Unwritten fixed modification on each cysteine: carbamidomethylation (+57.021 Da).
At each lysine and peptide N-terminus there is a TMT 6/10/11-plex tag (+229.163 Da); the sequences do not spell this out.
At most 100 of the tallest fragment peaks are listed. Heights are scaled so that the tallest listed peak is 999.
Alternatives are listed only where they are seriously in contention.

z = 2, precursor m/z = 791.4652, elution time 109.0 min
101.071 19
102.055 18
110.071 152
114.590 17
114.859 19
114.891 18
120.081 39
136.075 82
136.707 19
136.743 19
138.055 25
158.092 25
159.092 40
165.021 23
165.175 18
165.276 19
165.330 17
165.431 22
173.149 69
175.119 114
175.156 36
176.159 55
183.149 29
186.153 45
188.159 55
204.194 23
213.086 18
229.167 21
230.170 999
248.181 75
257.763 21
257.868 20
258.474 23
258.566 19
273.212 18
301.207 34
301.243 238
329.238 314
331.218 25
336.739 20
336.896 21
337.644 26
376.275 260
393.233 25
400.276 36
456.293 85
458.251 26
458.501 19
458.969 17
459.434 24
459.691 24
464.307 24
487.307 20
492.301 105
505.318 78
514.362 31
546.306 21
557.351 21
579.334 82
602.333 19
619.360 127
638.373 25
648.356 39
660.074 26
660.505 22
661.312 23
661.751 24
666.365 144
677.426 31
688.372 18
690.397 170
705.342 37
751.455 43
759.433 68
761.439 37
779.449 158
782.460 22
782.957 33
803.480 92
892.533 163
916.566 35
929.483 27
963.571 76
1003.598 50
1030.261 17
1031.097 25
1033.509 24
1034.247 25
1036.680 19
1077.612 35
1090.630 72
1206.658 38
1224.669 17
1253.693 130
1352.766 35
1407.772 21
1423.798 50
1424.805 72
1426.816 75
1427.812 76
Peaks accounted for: 376.275 (y1 +K) | 505.318 (y2 +E) | 619.360 (y3 +N) | 690.397 (y4 +A) | 803.480 (y5 +L) | 916.566 (y6 +L) | 1003.598 (y7 +S) | 1090.630 (y8 +S) | 1253.693 (y9 +Y) | 329.238 (b1 +V) | 492.301 (b2 +Y) | 579.334 (b3 +S) | 666.365 (b4 +S) | 779.449 (b5 +L) | 892.533 (b6 +L) | 963.571 (b7 +A) | 1077.612 (b8 +N) | 1206.658 (b9 +E) | 487.307 (y2-H2O) | 602.333 (y3-NH3) | 648.356 (b4-H2O) | 761.439 (b5-H2O) | 301.243 (a1) | 464.307 (a2) | 638.373 (a4) | 751.455 (a5) | 782.460 (precursor-H2O++) | 782.957 (precursor-NH3++) | 102.055 (immonium E) | 136.075 (immonium Y) | 230.170 (cleaved tag)
Leading candidate: VYSSLLANEK
Match confidence: confident
Calculated monoisotopic mass: 1580.9180 Da
Explained intensity: 62%
Cleavages seen: 9 of 9
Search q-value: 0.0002
Observed mass: 1580.916 Da

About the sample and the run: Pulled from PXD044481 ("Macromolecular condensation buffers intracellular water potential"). organism=Mus musculus. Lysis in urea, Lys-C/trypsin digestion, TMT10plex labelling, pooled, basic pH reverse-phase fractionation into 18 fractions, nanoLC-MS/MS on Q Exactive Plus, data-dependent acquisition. Recorded for this sample: material: primary lung fibroblasts; tmt channels: control, hypoosmotic, hyperosmotic, low temperature, high temperature (duplicates) mixed in one run. The peptides result from digestion with trypsin. The peptide ions were fragmented by HCD.